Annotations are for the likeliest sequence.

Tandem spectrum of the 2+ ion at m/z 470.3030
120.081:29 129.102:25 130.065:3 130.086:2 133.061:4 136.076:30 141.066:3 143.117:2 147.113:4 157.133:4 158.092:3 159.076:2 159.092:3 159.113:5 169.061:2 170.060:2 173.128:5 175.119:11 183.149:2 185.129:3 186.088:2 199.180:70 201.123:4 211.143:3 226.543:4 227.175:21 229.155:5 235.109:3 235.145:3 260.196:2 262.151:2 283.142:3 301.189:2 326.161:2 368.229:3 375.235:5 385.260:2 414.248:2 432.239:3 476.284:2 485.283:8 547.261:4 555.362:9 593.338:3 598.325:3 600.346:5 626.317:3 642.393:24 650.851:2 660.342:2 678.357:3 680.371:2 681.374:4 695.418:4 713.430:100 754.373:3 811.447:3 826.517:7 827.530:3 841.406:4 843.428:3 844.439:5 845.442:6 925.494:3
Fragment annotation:
229.155: y2
385.260: y3
555.362: y5
642.393: y6
713.430: y7
826.517: y8
227.175: b2
211.143: y2-H2O
368.229: y3-NH3
695.418: y7-H2O
199.180: a2
141.066: int. AS-H2O
157.133: int. IA-CO
159.076: int. AS
185.129: int. IA
414.248: int. SGIR
Best candidate: LIASGIRPI
Match confidence: 99%
Other contenders: -
Precursor mass error: +0.2 ppm
Matched intensity: 52%
Bonds covered: 6 of 8
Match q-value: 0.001
From protein: Phenylalanine--tRNA ligase beta subunit (pheT, H9UCZ5)
Protein positions: 233-241
Specificity: one end was not made by the enzyme
Order not shown by the fragments: G5-I6, P8-I9

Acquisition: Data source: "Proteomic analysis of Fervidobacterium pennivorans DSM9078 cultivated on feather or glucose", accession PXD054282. Sample source (organism): Fervidobacterium pennivorans DSM 9078. Recorded for this sample: strain: DSM 9078; genome: CP003260. The digestion used trypsin. Measurements were performed with Orbitrap Exploris 480 as the instrument.